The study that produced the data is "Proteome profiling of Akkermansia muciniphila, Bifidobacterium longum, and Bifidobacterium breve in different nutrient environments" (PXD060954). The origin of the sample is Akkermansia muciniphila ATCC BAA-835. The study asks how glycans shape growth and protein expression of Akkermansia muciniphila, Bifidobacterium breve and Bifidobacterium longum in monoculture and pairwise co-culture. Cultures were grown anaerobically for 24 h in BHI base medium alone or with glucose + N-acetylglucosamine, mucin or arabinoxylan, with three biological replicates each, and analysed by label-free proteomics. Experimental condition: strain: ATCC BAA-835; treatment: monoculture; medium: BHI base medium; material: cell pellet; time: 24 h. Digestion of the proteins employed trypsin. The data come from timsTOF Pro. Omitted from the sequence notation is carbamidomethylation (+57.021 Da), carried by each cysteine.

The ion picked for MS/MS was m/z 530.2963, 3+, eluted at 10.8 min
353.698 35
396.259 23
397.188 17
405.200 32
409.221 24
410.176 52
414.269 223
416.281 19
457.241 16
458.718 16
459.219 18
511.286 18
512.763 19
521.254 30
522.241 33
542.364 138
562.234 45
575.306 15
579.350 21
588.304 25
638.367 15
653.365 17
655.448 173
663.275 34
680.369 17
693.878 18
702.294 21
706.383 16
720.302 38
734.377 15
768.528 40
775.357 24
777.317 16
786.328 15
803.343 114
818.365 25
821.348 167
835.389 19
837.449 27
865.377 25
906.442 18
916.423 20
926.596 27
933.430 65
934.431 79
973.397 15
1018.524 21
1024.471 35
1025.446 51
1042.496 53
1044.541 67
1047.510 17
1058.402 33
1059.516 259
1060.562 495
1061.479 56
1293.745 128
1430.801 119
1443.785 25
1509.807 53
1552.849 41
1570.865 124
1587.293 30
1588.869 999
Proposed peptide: GTHHETGTLLKPLGK
Probability correct: 0.99
Also possible: n/a
Modified residues: none | Explained intensity: 56% | Bond coverage: 10 of 14 | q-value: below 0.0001 | Source protein: Iron-containing alcohol dehydrogenase (Amuc_1566, B2ULK0) | Taxon: Akkermansia muciniphila | Stretches of unproven order: H4-E5, P12-K15
Fragment assignments: y4-H2O 396.259 | y4 414.269 | b9-H2O^2 458.718 | b9-H2O^2 iso1 459.219 | y14^3 511.286 | y5 542.364 | b5 562.234 | b11^2 588.304 | y12-H2O^2 638.367 | y6 655.448 | b6 663.275 | b7-H2O 702.294 | b7 720.302 | y7 768.528 | b8-H2O 803.343 | b8 821.348 | a9 906.442 | b9-H2O 916.423 | y9 926.596 | b9 934.431 | b10 1047.510 | y12 1293.745 | y13 1430.801 | precursor 1588.869